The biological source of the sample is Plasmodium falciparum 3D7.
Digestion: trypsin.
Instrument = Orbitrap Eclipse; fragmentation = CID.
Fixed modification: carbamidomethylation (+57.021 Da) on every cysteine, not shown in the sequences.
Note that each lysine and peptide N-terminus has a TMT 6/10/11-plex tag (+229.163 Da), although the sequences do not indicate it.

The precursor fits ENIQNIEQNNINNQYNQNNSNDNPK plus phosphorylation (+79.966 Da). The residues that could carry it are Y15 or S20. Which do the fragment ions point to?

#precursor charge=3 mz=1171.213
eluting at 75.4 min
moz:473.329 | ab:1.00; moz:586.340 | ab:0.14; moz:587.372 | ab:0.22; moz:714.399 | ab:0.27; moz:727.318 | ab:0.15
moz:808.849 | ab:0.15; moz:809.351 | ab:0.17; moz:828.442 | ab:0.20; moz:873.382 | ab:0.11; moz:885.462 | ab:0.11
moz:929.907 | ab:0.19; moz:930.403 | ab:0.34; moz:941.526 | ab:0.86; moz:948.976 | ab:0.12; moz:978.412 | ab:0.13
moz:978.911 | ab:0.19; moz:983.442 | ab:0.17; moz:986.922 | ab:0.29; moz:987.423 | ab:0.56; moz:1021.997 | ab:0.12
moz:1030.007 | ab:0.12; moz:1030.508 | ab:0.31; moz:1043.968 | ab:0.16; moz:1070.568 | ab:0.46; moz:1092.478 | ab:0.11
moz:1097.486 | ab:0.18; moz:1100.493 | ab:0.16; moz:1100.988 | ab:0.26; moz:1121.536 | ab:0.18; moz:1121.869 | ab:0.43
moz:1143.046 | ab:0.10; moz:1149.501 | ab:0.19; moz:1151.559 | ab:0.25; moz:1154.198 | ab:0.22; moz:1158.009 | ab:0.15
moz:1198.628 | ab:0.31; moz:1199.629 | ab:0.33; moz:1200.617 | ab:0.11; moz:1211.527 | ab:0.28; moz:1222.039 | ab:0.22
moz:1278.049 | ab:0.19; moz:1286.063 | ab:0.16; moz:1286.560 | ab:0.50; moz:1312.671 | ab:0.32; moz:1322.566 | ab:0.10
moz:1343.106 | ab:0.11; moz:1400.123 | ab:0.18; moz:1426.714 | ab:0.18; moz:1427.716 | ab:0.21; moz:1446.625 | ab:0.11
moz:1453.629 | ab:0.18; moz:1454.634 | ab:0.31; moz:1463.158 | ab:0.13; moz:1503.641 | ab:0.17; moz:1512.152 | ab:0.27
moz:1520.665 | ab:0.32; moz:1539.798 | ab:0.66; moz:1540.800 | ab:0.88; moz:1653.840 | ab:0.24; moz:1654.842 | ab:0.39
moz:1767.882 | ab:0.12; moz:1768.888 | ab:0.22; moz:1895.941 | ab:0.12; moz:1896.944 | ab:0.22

S20 is the modified position, so the peptide reads ENIQNIEQNNINNQYNQNNS[Phospho]NDNPK. Judged by y7 at 1097.486, y8 at 1211.527 and y10 at 1453.629, the fit is to S20 and not to Y15.

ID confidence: confident
Assigned peaks:
473.329 y2
587.372 y3
983.442 y6
1097.486 y7
1211.527 y8
1453.629 y10
727.318 y10^2+
808.849 y11^2+
929.907 y13^2+
986.922 y14^2+
1100.493 y16^2+
1286.063 y19^2+
586.340 b3
714.399 b4
828.442 b5
941.526 b6
1070.568 b7
1198.628 b8
1312.671 b9
1426.714 b10
1539.798 b11
1653.840 b12
1767.882 b13
1895.941 b14
885.462 y6-H3PO4
1322.566 y9-NH3
978.412 y14-NH3^2+
1454.634 y22-H2O^2+
809.351 y11^2+ isotope
930.403 y13^2+ isotope
978.911 y14-NH3^2+ isotope
987.423 y14^2+ isotope
1100.988 y16^2+ isotope
1199.629 b8 isotope
1427.716 b10 isotope
1540.800 b11 isotope
1654.842 b12 isotope
1768.888 b13 isotope
1896.944 b14 isotope